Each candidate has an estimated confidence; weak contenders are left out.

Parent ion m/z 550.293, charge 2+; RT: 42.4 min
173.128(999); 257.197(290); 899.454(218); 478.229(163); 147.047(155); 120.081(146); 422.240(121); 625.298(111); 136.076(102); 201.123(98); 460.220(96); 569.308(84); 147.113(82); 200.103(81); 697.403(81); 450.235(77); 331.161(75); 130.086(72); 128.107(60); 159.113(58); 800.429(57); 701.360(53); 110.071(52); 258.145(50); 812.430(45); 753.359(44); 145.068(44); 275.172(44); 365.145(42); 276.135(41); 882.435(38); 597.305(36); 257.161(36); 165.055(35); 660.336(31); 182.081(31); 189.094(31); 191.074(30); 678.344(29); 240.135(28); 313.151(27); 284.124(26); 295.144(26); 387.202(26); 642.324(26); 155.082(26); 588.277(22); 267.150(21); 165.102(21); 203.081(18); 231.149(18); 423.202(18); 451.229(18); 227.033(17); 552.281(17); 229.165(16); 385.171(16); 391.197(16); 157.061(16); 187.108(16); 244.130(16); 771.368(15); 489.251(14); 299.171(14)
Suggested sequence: SISDKFFQK, probability 99%
Modified residues: none; Chemical formula: C51H78N12O15; Calculated mass: 1098.5710 Da; Intensity explained: 60%; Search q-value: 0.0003; From protein: Hephaestin (HEPH, Q9BQS7); Residues: 411-419; Precursor neutral mass: 1098.571 Da
Fragment annotation: 173.128 [a2], 899.454 [y7], 478.229 [internal SDKF], 120.081 [imm F], 422.240 [y3], 201.123 [b2], 569.308 [y4], 147.113 [y1], 697.403 [y5], 450.235 [y7^2+], 331.161 [b6-17^2+], 130.086 [y1-17], 258.145 [y2-17], 812.430 [y6], 275.172 [y2], 276.135 [internal FQ], 882.435 [y7-17], 257.161 [y2-18], 660.336 [b6-18], 678.344 [b6], 295.144 [internal FF], 267.150 [internal FF-28], 423.202 [internal FFQ], 552.281 [y4-17], 385.171 [b4-18], 391.197 [internal DKF], 244.130 [internal DK]
Further peaks fit a co-eluting peptide: AQVVLYRSY (2+, m/z 549.80): 182.081 [y1], 200.103 [b2], 299.171 [b3], 588.277 [y4], 701.360 [y5], 800.429 [y6]

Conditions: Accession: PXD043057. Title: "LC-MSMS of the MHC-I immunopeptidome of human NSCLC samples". The analysed material came from Homo sapiens. Keep in mind that nobody digested this sample with a protease before measuring it. Run on orbitrap.